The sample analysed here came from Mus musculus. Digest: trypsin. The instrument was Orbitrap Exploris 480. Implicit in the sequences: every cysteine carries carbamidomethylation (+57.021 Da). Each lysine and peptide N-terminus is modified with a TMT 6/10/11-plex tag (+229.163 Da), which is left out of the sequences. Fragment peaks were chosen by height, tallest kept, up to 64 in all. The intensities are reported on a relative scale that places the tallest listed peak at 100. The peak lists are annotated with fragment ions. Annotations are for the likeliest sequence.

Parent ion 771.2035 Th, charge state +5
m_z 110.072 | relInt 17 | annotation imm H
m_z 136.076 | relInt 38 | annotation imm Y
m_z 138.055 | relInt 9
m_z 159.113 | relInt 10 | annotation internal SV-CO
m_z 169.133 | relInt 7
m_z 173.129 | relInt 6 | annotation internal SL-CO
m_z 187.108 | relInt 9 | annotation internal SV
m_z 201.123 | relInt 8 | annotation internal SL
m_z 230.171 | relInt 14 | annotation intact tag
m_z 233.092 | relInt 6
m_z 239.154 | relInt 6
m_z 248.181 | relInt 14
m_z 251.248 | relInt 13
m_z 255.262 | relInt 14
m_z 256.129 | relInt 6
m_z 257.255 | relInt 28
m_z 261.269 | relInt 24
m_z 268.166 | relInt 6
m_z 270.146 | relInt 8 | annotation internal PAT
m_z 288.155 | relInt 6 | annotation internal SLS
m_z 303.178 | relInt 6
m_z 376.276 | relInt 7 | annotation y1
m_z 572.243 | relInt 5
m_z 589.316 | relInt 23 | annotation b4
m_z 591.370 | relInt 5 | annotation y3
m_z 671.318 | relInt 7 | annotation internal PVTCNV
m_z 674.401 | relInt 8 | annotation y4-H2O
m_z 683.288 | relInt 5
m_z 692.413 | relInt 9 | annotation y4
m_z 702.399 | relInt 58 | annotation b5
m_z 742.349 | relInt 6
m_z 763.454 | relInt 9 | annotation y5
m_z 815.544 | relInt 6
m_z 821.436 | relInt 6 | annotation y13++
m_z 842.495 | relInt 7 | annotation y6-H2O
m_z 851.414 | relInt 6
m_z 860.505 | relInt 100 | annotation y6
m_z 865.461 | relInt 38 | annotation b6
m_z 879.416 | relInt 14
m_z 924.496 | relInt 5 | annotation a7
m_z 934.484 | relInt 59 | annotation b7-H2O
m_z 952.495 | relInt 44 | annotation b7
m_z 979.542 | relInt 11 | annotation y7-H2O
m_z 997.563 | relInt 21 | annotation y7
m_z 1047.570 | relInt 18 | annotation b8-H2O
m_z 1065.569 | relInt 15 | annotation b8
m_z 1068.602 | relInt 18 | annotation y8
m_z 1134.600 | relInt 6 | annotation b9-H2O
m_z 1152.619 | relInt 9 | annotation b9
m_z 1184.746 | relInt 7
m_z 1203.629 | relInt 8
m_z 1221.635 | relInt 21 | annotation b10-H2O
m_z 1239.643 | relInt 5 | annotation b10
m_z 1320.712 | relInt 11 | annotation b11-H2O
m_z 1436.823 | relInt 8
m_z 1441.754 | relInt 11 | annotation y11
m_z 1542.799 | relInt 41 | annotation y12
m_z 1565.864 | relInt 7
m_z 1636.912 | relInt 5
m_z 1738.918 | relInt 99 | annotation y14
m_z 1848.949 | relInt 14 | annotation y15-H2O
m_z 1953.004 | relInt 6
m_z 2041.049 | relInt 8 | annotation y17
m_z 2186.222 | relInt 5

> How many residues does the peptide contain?
The peptide is 33 residues long.

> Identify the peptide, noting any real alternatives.
#1 QSSGLYSLSSVVSVTSSSQPVTCNVAHPATNTK, 99%

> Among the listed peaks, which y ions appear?
y1, y3, y4, y5, y6, y7, y8, y11, y12, y13, y14 and y17.

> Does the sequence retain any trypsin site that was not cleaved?
No site was missed.